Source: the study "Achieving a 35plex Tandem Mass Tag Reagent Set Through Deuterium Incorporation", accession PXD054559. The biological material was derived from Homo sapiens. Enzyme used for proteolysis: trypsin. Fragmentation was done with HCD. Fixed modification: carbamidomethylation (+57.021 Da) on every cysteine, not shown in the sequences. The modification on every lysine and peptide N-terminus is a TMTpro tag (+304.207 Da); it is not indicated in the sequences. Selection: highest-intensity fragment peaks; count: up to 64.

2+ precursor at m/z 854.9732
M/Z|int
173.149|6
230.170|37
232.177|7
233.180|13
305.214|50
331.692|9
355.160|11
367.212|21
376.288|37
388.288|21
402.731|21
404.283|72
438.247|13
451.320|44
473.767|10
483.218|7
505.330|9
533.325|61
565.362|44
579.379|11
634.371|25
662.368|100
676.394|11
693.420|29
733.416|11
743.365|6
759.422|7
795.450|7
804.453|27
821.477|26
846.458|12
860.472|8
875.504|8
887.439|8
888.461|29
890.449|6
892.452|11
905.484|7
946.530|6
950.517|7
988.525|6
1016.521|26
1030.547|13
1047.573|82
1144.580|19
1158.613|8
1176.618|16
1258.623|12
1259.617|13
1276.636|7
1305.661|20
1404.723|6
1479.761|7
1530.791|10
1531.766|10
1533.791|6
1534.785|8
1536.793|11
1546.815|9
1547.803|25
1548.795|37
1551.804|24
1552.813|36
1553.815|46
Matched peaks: 451.320 (y1 +K); 565.362 (y2 +N); 693.420 (y3 +Q); 821.477 (y4 +Q); 950.517 (y5 +E); 1047.573 (y6 +P); 1176.618 (y7 +E); 1305.661 (y8 +E); 404.283 (b1 +V); 533.325 (b2 +E); 662.368 (b3 +E); 759.422 (b4 +P); 888.461 (b5 +E); 1016.521 (b6 +Q); 1144.580 (b7 +Q); 1258.623 (b8 +N); 676.394 (y3-NH3); 804.453 (y4-NH3); 402.731 (y4-NH3++); 1030.547 (y6-NH3); 1158.613 (y7-H2O); 376.288 (a1); 505.330 (a2); 634.371 (a3); 860.472 (a5); 988.525 (a6); 846.458 (parent-NH3++); 355.160 (int(PEQ)); 483.218 (int(PEQQ)); 305.214 (cleaved tag); 1259.617 (b8 isotope)
Sequence: VEEPEQQNK 0.99
PTMs: only the fixed ones
Chemical formula: C61[13C]14H123N15[15N]4O25
Error: +1.7 ppm
Matched intensity: 65%
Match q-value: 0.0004
Taxon: Homo sapiens